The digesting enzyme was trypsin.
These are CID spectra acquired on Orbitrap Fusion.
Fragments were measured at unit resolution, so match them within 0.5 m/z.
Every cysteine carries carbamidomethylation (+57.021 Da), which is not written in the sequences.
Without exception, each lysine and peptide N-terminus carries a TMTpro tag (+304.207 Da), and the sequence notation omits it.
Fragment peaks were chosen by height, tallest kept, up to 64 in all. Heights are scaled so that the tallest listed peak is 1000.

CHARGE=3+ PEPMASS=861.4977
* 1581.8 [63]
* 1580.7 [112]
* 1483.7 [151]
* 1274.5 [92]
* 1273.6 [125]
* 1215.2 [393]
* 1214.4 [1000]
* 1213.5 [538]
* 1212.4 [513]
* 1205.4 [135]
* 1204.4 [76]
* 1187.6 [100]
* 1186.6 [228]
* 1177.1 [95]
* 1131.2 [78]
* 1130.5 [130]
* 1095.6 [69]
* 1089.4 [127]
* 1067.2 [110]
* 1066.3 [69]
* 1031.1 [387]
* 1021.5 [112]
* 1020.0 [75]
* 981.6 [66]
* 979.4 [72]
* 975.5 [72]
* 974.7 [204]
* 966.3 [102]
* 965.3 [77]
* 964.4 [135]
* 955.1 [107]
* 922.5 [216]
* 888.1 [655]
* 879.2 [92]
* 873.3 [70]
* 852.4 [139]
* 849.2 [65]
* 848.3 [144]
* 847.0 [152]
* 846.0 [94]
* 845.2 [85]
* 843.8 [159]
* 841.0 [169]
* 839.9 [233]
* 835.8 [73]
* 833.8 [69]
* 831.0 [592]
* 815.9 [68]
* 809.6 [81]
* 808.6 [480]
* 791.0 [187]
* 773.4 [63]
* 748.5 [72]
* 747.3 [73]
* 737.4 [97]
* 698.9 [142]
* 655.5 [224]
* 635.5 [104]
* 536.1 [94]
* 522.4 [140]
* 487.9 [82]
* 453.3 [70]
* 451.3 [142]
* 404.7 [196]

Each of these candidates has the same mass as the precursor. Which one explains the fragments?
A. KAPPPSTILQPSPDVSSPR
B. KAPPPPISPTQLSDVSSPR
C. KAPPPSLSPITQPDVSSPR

Answer B: KAPPPPISPTQLSDVSSPR.

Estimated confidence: near certain
Fragment matches: 404.7 b2^2; 453.3 b3^2; 655.5 b7^2; 698.9 b8^2; 737.4 b1; 747.3 y7; 791.0 y15^2; 808.6 b2; 809.6 b2 13C; 839.9 y16^2; 888.1 y17^2; 974.7 a4; 1020.0 b14^2; 1089.4 y10; 1186.6 y11; 1187.6 y11 13C; 1273.6 y12; 1274.5 y12 13C; 1483.7 y14; 1580.7 y15; 1581.8 y15 13C